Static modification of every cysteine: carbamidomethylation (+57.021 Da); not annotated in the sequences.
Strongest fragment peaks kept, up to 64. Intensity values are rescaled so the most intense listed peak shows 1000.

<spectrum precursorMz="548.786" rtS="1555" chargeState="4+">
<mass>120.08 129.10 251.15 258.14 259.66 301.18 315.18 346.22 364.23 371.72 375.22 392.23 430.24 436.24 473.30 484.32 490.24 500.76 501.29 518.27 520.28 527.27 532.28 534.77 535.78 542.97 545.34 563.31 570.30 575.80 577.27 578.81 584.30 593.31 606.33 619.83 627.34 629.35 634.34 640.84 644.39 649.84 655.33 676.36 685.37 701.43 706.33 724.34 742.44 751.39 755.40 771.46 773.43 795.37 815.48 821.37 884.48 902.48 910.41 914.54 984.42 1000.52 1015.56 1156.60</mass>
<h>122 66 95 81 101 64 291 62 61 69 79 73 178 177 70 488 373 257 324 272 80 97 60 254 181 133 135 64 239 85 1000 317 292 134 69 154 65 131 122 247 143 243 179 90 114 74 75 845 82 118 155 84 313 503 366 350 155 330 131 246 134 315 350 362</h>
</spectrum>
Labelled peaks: y4+ 490.24; y5+ 577.27; y6+ 724.34; y7+ 795.37; b4+ 518.27; b5+ 655.33; b7+ 884.48; b10++ 606.33; b11++ 649.84; y6-H2O+ 706.33; b11-H2O++ 640.84; a5+ 627.34; SVA internal 258.14; imm. F 120.08
Peptide candidates:
#1 RFVDHTKDVLSVAFSSNNR (99%)
Mods: none
Formula: C95H150N30O30
Calculated mass: 2191.1134 Da
Explained intensity: 33%
Protein match: Guanine nucleotide-binding protein subunit beta-like protein (PPAR00522_LOCUS1000, A0A7S0UK89)
Likely also present: HILHQLEEVGLVEK/3 at m/z 548.64, with b2+ 251.15; b3+ 364.23; y3+ 375.22; b4+ 501.29; b5+ 629.35; y6+ 644.39; b6+ 742.44; y8+ 902.48; b8+ 1000.52; y9+ 1015.56; b10+ 1156.60

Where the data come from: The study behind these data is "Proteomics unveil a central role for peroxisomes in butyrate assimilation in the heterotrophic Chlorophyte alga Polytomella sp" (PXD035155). The sample analysed here came from Polytomella sp. SAG 198.80. The sample: strain: SAG 198.80; material: cells; medium: HAP medium with acetate (1 gC/L); time: exponential growth phase. The enzyme used for digestion was trypsin. The spectra were recorded on Q Exactive HF.